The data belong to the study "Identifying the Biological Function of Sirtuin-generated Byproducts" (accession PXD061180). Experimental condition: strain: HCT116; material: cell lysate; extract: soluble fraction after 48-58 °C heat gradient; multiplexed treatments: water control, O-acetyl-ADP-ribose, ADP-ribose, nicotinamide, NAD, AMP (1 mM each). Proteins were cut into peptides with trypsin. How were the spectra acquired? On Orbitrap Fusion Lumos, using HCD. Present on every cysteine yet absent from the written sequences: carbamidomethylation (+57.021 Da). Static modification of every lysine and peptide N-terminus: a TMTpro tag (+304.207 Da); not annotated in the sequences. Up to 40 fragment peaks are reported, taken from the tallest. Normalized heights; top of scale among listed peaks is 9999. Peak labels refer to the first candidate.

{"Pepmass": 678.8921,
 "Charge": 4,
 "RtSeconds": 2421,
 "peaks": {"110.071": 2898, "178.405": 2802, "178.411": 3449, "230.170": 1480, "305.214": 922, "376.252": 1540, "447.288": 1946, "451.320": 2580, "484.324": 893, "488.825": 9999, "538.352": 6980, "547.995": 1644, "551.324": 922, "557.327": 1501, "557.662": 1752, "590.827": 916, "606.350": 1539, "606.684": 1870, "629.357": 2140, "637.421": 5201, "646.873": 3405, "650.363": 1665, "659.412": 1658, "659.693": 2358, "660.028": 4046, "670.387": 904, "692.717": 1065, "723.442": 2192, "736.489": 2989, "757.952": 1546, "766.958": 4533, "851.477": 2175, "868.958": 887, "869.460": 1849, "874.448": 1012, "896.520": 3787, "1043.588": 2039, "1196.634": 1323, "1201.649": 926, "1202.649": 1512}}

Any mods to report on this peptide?
No, none to report.

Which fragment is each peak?
imm. H at 110.071; intact tag at 305.214; b_1+ at 376.252; b_2+ at 447.288; y_1+ at 451.320; b_4++ at 488.825; y_2+ at 538.352; b_10+++ at 557.327; b_10+++ isotope at 557.662; y_7++ at 590.827; b_11+++ at 606.350; b_11+++ isotope at 606.684; y_3+ at 637.421; b_7++ at 659.412; b_12+++ at 659.693; b_12+++ isotope at 660.028; b_13+++ at 692.717; b_8++ at 723.442; y_4+ at 736.489; b_9-H2O++ at 757.952; b_9++ at 766.958; y_12++ at 868.958; y_5+ at 896.520; y_6+ at 1043.588

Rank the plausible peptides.
AAPKPPFQSHFCVVSK
Reliability: 99%
Other candidates: n/a

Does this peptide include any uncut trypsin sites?
It has none.

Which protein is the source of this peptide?
DNA polymerase alpha catalytic subunit (POLA1, P09884), residues 573 to 588.

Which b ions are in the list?
b1, b2, b4, b7, b8, b9, b10, b11, b12 and b13.

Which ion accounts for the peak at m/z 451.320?
You are looking at y_1+ at m/z 451.320, which corresponds to the last residue (K), charge 1+.